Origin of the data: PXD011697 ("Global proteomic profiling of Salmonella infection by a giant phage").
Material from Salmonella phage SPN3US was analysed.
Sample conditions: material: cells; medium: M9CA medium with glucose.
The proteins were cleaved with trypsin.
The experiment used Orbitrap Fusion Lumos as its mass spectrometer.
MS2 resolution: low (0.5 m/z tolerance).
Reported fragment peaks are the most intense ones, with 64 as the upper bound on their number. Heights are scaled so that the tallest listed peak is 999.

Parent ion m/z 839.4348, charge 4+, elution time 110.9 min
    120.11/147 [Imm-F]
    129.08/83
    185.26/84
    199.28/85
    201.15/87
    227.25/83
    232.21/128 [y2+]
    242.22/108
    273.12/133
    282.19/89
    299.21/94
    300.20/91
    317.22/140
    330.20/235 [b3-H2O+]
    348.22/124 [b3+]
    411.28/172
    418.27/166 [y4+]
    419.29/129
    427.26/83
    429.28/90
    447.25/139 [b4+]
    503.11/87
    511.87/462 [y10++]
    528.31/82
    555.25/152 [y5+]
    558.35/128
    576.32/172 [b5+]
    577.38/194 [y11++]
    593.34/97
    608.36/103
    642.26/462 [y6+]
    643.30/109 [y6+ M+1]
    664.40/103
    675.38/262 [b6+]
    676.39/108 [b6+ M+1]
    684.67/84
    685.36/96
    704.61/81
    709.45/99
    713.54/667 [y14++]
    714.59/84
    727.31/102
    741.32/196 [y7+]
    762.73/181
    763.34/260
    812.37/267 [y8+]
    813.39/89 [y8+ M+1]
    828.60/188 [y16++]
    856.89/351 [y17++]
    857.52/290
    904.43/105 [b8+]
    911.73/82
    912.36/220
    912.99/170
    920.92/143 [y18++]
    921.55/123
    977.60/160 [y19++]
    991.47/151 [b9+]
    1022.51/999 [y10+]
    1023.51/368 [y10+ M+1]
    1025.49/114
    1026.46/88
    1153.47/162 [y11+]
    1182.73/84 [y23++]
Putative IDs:
- FSLVEVTQSPSLLLQGMVGSQMPIAVSHGEGR - 99%
Modified residues: none; Calculated mass: 3353.7112 Da; Precursor mass error: -0.3 ppm; Explained intensity: 62%; Backbone bonds with an ion: 19 of 31; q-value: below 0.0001; Order not fixed by the main ion series: F1-L3, T7-Q8, P10-L13, M17-V18, G19-Q21, P23-I24, G29-E30, G31-R32